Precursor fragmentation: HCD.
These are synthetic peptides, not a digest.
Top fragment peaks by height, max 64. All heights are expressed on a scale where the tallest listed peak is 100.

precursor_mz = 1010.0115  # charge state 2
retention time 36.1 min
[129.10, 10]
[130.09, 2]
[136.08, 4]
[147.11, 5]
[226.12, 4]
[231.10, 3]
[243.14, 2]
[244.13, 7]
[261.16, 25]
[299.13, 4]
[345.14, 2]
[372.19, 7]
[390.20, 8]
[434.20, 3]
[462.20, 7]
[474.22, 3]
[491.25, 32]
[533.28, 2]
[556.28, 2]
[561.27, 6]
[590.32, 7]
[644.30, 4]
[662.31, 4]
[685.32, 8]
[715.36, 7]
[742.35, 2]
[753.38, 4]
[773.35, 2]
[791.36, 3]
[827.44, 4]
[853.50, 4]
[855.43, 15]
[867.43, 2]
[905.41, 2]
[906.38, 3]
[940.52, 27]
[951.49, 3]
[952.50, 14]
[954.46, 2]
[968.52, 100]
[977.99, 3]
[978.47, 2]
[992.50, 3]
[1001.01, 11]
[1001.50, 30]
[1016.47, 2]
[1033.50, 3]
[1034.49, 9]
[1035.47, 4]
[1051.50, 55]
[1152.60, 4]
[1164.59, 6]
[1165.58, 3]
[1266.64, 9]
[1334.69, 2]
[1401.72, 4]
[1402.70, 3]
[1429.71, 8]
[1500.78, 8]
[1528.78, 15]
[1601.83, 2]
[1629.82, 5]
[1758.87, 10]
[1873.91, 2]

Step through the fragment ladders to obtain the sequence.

Charge 2+ and m/z 1010.0115 put the neutral mass of the precursor at 2018.008 Da.

From the C-terminus, the y series, with water plus one proton (19.018) as its origin:
y1 147.11: +128.09 = K
y2 261.16: +114.05 = N
y3 390.20: +129.04 = E
y4 491.25: +101.05 = T
y5 590.32: +99.07 = V
y6 753.38: +163.06 = Y
y7 867.43: +114.05 = N
y9 1051.50: +184.07 = a gap that fits P + S (order open)
y10 1164.59: +113.09 = L/I
y12 1334.69: +170.10 = a gap that fits A + V, or G + L/I (order open)
Delta (MH+ - last y): 684.33 = a stretch of undetermined residues

Series: b; read from: N-terminus; start: a proton (1.007):
b ion 556.28: +555.27 = a stretch of undetermined residues
b ion 685.32: +129.04 = E
b ion 742.35: +57.03 = G
b ion 855.43: +113.08 = L/I
b ion 968.52: +113.09 = L/I
b ion 1152.60: +184.08 = a gap that fits P + S (order open)
b ion 1266.64: +114.04 = N
b ion 1429.71: +163.07 = Y
b ion 1528.78: +99.07 = V
b ion 1629.82: +101.04 = T
b ion 1758.87: +129.05 = E
Difference between MH+ less water and the last b ion: 242.14 = a gap that fits E + L/I, or K + N (order open)

Partial sequence: <555.27>EGLL<184.08>NYVTENK. L stands for leucine or isoleucine, which have the same mass.

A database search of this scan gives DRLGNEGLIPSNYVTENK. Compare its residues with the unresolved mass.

- DRLGN: calculated 555.277, observed 555.27
- PS: calculated 184.085, observed 184.08
Calculated mass 2018.007 Da; observed 2018.008 Da.

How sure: near certain
What each peak is: 129.10 is y1-H2O, 130.09 is y1-NH3, 136.08 is immonium Y, 147.11 is y1, 231.10 is int(TE), 243.14 is y2-H2O, 244.13 is y2-NH3, 261.16 is y2, 299.13 is int(PSN), 345.14 is int(TEN), 372.19 is y3-H2O, 390.20 is y3, 462.20 is int(PSNY), 474.22 is y4-NH3, 491.25 is y4, 556.28 is b5, 561.27 is int(PSNYV), 590.32 is y5, 662.31 is int(PSNYVT), 685.32 is b6, 715.36 is b13++, 742.35 is b7, 753.38 is y6, 827.44 is a8, 855.43 is b8, 867.43 is y7, 940.52 is a9, 951.49 is b9-NH3, 952.50 is y17++, 968.52 is b9, 1001.01 is parent-H2O++, 1001.50 is parent-NH3++, 1033.50 is y9-H2O, 1034.49 is y9-NH3, 1051.50 is y9, 1152.60 is b11, 1164.59 is y10, 1266.64 is b12, 1334.69 is y12, 1429.71 is b13, 1500.78 is a14, 1528.78 is b14, 1601.83 is a15, 1629.82 is b15, 1758.87 is b16